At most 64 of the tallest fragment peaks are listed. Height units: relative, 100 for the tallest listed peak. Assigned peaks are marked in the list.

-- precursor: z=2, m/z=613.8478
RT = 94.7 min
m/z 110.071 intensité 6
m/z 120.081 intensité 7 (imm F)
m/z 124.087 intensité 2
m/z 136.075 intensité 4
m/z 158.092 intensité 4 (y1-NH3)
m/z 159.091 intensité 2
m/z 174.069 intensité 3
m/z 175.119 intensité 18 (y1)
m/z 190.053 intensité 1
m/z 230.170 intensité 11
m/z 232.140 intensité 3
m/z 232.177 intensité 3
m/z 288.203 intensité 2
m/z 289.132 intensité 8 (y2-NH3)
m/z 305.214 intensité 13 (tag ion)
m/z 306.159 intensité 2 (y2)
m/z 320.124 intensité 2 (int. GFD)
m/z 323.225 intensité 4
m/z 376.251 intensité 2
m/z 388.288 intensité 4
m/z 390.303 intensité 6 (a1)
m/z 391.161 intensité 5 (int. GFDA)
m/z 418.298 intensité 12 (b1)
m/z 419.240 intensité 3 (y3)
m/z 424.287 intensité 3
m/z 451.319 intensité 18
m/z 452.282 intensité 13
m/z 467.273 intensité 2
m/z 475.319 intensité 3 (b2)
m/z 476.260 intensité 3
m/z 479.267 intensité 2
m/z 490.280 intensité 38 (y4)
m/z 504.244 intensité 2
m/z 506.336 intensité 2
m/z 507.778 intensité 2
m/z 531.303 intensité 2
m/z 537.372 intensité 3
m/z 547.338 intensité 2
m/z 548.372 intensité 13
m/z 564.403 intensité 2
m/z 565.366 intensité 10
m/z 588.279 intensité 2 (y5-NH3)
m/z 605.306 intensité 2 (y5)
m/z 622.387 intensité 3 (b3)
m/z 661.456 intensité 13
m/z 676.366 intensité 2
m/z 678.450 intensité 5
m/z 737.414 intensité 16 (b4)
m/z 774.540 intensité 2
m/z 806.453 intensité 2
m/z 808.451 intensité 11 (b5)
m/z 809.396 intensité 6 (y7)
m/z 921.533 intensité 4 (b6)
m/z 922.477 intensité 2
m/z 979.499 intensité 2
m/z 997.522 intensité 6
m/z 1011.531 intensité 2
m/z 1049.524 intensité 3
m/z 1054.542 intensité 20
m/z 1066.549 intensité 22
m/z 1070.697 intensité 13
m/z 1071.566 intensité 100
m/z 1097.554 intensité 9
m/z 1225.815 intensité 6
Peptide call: (+304.21)-IGFDAIMR 0.99
Modified residues: a TMTpro tag on the N-terminus; Chemical formula: C49[13C]7H92N12[15N]2O14S; Error: -0.3 ppm; Explained intensity: 33%; Cleavages seen: 7 of 7; Organism: Mus musculus; Measured neutral mass: 1225.681 Da; Order not fixed by the main ion series: none

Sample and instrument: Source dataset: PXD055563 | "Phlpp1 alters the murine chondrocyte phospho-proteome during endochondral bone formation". Species of origin: Mus musculus. The sample: material: chondrocytes; extract: total protein (unenriched); fraction: 02. The peptides come from proteins digested with trypsin. Spectra were acquired on Orbitrap Fusion Lumos.